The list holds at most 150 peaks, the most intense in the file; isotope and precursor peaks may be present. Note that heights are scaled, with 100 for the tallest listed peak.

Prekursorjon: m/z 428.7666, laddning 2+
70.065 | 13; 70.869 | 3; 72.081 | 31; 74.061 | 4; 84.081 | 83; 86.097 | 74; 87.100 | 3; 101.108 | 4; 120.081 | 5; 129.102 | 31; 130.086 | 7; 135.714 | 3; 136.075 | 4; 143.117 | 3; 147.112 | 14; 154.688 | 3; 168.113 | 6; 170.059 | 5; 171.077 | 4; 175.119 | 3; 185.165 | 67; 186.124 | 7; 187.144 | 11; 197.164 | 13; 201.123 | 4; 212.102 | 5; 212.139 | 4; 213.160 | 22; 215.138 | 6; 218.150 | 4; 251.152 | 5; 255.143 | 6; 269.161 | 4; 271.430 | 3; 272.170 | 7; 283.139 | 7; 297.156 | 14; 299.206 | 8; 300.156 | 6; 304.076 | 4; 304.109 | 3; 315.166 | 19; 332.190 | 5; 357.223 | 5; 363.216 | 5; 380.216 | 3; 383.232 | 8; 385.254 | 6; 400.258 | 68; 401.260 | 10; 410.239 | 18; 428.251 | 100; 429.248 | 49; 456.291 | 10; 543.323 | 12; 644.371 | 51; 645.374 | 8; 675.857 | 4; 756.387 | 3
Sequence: LVTSALPR
Est. probability: 0.99
Monoisotopic mass: 855.5178 Da
Precursor mass error: +1.0 ppm
Intensity explained: 37%
Cleavages seen: 6 of 7
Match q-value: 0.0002
Measured neutral mass: 855.519 Da
Order not shown by the fragments: L1-V2
Fragment annotation:
175.119,y1
272.170,y2
385.254,y3
456.291,y4
543.323,y5
644.371,y6
213.160,b2
255.143,y2-NH3
363.216,y7-H2O^2+
383.232,b4-H2O
185.165,a2
201.123,internal-VT
70.065,imm P
72.081,imm V
74.061,imm T
86.097,imm L/I
87.100,imm L/I iso1
645.374,y6 iso1

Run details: The specimen is from Maribacter sp. MAR_2009_72. Sample conditions: strain: MAR_2009_72 (DSM 29384); material: cells; medium: HaHa_100V with 0.3 g/L casamino acids; treatment: galactose; dose: 2 g/L; time: harvest at OD600 0.25. Peptides were produced with trypsin as the protease. Fragment spectra were generated by HCD and measured on Q Exactive HF.